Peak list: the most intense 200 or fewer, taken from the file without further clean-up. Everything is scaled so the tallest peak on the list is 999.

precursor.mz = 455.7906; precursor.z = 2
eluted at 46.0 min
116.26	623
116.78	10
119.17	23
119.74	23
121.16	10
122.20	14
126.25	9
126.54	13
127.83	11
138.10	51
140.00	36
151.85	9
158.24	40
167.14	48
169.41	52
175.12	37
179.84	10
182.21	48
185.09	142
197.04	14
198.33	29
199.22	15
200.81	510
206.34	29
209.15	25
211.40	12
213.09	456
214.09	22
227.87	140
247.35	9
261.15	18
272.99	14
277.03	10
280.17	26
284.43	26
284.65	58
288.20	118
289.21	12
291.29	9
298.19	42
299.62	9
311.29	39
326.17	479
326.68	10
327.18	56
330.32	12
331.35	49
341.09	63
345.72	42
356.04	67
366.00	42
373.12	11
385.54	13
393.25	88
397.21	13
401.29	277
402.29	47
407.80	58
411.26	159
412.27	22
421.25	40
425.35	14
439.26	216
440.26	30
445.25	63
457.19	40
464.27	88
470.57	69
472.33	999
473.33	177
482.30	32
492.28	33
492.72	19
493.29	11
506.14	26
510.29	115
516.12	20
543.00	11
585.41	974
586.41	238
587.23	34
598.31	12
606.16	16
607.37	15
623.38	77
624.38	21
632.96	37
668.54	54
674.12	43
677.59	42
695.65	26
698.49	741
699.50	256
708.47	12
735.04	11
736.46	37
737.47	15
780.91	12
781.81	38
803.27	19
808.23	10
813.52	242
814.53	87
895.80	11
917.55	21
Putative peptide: PDILALLR
Estimated confidence: 99%
Theoretical neutral mass: 909.5648 Da | Mass error: +2.1 ppm | Intensity explained: 65% | Bonds covered: 7 of 7 | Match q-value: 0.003 | Peptide ends: one end was not made by the enzyme | Residues the ladder does not order: none
Fragment assignments: y_4 at 472.33, y_5 at 585.41, y_6 at 698.49, b_3 at 326.17, b_2 at 213.09, y_3 at 401.29, y_6 13C at 699.50, y_7 at 813.52, y_5 13C at 586.41, b_4 at 439.26, y_4 13C at 473.33, a_4 at 411.26, a_2 at 185.09, y_2 at 288.20, b_5 at 510.29, y_7 13C at 814.53, b_6 at 623.38, b_3 13C at 327.18, y_3 13C at 402.29, b_4-H2O at 421.25, y_1 at 175.12, b_7 at 736.46, b_5-H2O at 492.28, a_5 at 482.30, b_4 13C at 440.26, b_2 13C at 214.09, a_4 13C at 412.27, b_6 13C at 624.38, b_7 13C at 737.47, y_2 13C at 289.21, b_5-H2O 13C at 493.29

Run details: The biological source of the sample is Bombyx mori. Protease used: trypsin. The instrument was LTQ Orbitrap.